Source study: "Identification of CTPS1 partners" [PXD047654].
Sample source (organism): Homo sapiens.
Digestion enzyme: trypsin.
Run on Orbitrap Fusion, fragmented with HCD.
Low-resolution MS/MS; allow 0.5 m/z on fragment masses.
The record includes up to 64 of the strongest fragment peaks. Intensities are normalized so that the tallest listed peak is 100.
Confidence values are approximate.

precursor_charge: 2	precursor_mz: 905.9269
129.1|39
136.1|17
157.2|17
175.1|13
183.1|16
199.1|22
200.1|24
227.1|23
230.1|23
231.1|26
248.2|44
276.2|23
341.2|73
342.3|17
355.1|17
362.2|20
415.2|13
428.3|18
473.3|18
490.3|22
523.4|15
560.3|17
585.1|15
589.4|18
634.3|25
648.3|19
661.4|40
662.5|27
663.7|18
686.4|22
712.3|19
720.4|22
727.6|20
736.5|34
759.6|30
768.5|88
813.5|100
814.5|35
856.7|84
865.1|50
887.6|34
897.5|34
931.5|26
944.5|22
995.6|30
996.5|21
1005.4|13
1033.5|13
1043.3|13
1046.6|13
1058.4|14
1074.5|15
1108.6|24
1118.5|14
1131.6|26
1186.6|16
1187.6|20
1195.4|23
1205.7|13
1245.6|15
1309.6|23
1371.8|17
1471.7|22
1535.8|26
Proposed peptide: QFPENSLQM(+15.99)MVQSGAK [leaning]; alternatively QFPENSLQMM(+15.99)VQSGAK [doubtful]
Too few site-determining ions to place the modification firmly.
Species: Homo sapiens
Neutral mass: 1809.839 Da
Fragment assignments (best match):
129.1|39 = y1-H2O
136.1|17 = unknown
157.2|17 = unknown
175.1|13 = unknown
183.1|16 = unknown
199.1|22 = unknown
200.1|24 = y2-H2O
227.1|23 = unknown
230.1|23 = unknown
231.1|26 = unknown
248.2|44 = a2
276.2|23 = b2
341.2|73 = unknown
342.3|17 = unknown
355.1|17 = b3-H2O
362.2|20 = y4
415.2|13 = unknown
428.3|18 = unknown
473.3|18 = y5-NH3
490.3|22 = y5
523.4|15 = unknown
560.3|17 = unknown
585.1|15 = unknown
589.4|18 = y6
634.3|25 = unknown
648.3|19 = unknown
661.4|40 = unknown
662.5|27 = unknown
663.7|18 = unknown
686.4|22 = b6-NH3
712.3|19 = unknown
720.4|22 = y7
727.6|20 = unknown
736.5|34 = unknown
759.6|30 = unknown
768.5|88 = y14^2
813.5|100 = unknown
814.5|35 = unknown
856.7|84 = unknown
865.1|50 = unknown
887.6|34 = unknown
897.5|34 = unknown
931.5|26 = unknown
944.5|22 = b8
995.6|30 = y9
996.5|21 = y9 isotope
1005.4|13 = unknown
1033.5|13 = unknown
1043.3|13 = unknown
1046.6|13 = unknown
1058.4|14 = unknown
1074.5|15 = b9-NH3
1108.6|24 = y10
1118.5|14 = unknown
1131.6|26 = unknown
1186.6|16 = unknown
1187.6|20 = unknown
1195.4|23 = unknown
1205.7|13 = unknown
1245.6|15 = unknown
1309.6|23 = y12
1371.8|17 = unknown
1471.7|22 = unknown
1535.8|26 = y14